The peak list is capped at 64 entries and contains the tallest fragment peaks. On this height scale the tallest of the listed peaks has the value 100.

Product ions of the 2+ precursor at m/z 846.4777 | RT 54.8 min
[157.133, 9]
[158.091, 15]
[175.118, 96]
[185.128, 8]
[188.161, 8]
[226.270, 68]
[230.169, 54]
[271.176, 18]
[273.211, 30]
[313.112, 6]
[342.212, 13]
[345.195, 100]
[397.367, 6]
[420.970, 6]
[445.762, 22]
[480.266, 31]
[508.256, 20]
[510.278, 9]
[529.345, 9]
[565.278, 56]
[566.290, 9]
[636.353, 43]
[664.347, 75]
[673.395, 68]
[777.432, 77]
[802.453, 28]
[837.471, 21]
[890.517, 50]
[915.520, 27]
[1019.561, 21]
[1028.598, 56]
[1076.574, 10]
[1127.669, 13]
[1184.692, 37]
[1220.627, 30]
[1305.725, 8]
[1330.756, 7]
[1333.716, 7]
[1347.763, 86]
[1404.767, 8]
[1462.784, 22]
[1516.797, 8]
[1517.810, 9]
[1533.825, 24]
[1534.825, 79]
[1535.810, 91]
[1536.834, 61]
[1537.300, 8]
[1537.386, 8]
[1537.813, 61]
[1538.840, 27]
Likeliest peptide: (+229.16)-DYGVLLEGSGLALR
Conf.: 99%
Alternatives: none found
Theoretical neutral mass: 1690.9457 Da
Precursor mass error: -2.9 ppm
Matched intensity: 65%
Protein: Thioredoxin-dependent peroxide reductase, mitochondrial (PRDX3, P30048)
Protein positions: 171-184
Precursor neutral mass: 1690.941 Da
Peak identities: 175.12 is y1; 529.35 is y5; 673.40 is y7; 915.52 is y9; 1028.60 is y10; 1127.67 is y11; 1184.69 is y12; 1347.76 is y13; 345.20 is b1; 508.26 is b2; 565.28 is b3; 664.35 is b4; 777.43 is b5; 890.52 is b6; 1019.56 is b7; 1076.57 is b8; 1220.63 is b10; 1333.72 is b11; 1404.77 is b12; 1517.81 is b13; 158.09 is y1-NH3; 271.18 is y2-NH3; 342.21 is y3-NH3; 480.27 is a2; 636.35 is a4; 1305.73 is a11; 837.47 is parent-H2O^2; 157.13 is int LA-CO; 185.13 is int LA; 230.17 is cleaved tag

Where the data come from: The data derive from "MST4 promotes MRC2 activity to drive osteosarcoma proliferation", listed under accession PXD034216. Organism(s): Homo sapiens. Sample conditions: strain: SaOS-2; material: osteosarcoma cells; tmt mix: MST4 overexpression and empty vector control, three replicates each. The digesting enzyme was trypsin. For these measurements the instrument was Orbitrap Fusion and fragmentation was done by HCD.